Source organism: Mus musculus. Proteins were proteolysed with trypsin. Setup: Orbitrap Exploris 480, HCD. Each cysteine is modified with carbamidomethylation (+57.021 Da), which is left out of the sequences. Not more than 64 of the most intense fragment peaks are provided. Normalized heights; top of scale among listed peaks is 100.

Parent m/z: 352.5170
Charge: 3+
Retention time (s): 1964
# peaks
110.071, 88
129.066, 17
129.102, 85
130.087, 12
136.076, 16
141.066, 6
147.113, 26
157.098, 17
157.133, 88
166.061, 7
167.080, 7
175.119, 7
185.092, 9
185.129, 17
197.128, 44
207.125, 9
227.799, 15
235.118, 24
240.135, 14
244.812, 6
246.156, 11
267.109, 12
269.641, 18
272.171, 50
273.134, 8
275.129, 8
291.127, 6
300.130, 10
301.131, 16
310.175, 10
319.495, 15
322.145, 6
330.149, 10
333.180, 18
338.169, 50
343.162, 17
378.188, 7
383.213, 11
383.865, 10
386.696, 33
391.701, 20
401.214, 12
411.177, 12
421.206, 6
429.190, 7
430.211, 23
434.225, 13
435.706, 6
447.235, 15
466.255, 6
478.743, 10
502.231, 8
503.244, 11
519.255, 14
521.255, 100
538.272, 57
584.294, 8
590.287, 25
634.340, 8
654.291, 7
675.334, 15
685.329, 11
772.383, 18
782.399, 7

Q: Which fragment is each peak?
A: y1 at 175.119 | y2 at 272.171 | y3 at 401.214 | y4 at 538.272 | y4²⁺ at 269.641 | y5 at 675.334 | y5²⁺ at 338.169 | y6 at 772.383 | y6²⁺ at 386.696 | y7²⁺ at 430.211 | y8²⁺ at 478.743 | y8³⁺ at 319.495 | b2 at 197.128 | y7-H2O²⁺ at 421.206 | internal PS-CO at 157.098 | internal PS-H2O at 167.080 | internal PS at 185.092 | internal PH-CO at 207.125 | internal PH at 235.118 | internal HE at 267.109 | immonium H at 110.071

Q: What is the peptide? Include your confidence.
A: VPSPHHEPR
Chance of being right: 99%